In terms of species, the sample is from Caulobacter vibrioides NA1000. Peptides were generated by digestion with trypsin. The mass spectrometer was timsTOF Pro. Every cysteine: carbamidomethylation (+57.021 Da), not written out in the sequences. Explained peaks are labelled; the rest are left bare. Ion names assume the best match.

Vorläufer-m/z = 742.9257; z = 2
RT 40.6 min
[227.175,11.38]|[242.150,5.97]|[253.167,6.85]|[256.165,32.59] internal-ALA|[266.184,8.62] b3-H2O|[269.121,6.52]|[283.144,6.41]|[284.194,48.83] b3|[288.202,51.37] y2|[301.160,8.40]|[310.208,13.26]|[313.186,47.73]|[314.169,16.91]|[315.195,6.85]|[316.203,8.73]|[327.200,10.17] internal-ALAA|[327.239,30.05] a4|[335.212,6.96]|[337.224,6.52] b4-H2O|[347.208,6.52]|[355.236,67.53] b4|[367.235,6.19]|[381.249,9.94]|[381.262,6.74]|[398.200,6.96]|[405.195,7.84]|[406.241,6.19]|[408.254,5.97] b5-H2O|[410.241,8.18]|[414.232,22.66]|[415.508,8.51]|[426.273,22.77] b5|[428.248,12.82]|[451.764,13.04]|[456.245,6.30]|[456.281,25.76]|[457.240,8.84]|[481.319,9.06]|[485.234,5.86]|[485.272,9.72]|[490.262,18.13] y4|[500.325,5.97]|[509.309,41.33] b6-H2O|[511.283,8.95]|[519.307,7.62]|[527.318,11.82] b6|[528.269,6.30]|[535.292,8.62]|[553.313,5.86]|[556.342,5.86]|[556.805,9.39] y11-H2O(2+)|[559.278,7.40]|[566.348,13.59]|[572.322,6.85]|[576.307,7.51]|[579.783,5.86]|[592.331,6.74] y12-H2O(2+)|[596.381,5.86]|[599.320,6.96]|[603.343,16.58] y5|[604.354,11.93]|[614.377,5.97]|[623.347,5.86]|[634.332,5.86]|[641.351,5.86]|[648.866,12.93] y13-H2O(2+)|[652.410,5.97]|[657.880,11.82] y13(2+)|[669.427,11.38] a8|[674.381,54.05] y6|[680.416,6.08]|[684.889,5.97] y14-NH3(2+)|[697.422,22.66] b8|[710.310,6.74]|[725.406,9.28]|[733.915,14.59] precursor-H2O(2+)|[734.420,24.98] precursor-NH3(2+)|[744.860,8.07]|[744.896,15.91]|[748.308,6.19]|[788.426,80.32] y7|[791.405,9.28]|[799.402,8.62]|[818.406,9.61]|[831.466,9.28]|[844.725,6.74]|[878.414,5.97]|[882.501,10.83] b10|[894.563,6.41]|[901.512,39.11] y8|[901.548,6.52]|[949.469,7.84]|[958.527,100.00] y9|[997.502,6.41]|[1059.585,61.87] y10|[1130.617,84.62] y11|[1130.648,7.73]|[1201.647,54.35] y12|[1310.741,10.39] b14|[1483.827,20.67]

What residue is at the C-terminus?
R, that is, arginine.

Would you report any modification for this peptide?
Negative.

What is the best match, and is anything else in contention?
VALAATGLNALSDIR (very strong)

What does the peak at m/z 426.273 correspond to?
Ion: b5. m/z: 426.273. Corresponds to the first 5 residues (VALAA), charge 1+.

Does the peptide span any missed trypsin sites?
No, none.

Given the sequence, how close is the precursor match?
The mass error is +0.7 ppm, as the calculated m/z is 742.9252.